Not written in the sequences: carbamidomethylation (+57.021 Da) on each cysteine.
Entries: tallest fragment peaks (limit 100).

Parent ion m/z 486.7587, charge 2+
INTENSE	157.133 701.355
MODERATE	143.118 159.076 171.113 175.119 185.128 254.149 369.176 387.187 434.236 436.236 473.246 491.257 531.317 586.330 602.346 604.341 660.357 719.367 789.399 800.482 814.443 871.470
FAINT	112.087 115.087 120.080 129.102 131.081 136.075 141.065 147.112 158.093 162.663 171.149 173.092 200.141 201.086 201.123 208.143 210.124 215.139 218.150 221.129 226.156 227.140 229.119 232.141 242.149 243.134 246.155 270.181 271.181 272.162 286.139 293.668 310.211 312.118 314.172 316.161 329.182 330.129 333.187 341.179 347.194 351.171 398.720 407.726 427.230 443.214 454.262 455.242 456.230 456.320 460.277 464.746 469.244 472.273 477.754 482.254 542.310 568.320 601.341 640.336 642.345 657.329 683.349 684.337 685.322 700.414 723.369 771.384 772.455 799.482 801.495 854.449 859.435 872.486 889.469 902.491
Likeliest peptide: TGIDLGT[Dehydrated]TGR 50% or TGID[Dehydrated]LGTTGR 5%
Same sequence; the site is what is uncertain.
What each peak is for the leading candidate:
| m/z | ion |
|---|---|
| 175.119 | y1 |
| 232.141 | y2 |
| 333.187 | y3 |
| 473.246 | y5 |
| 586.330 | y6 |
| 293.668 | y6++ |
| 701.355 | y7 |
| 814.443 | y8 |
| 407.726 | y8++ |
| 871.470 | y9 |
| 436.236 | y9++ |
| 159.076 | b2 |
| 272.162 | b3 |
| 387.187 | b4 |
| 640.336 | b7 |
| 158.093 | y1-NH3 |
| 316.161 | y3-NH3 |
| 455.242 | y5-H2O |
| 568.320 | y6-H2O |
| 683.349 | y7-H2O |
| 684.337 | y7-NH3 |
| 398.720 | y8-H2O++ |
| 427.230 | y9-H2O++ |
| 141.065 | b2-H2O |
| 254.149 | b3-H2O |
| 369.176 | b4-H2O |
| 482.254 | b5-H2O |
| 723.369 | b8-H2O |
| 131.081 | a2 |
| 477.754 | precursor-H2O++ |
| 143.118 | int. GI-CO |
| 171.113 | int. GI |
| 201.123 | int. ID-CO |
| 229.119 | int. ID |
| 286.139 | int. GID |
| 112.087 | immonium R-NH3 |

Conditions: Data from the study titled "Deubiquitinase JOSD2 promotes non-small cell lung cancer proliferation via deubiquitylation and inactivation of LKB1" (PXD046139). organism=Homo sapiens. Recorded for this sample: material: cell lysate affinity pull-down. Proteolysis: trypsin. Instrument = Q Exactive Plus; fragmentation = HCD.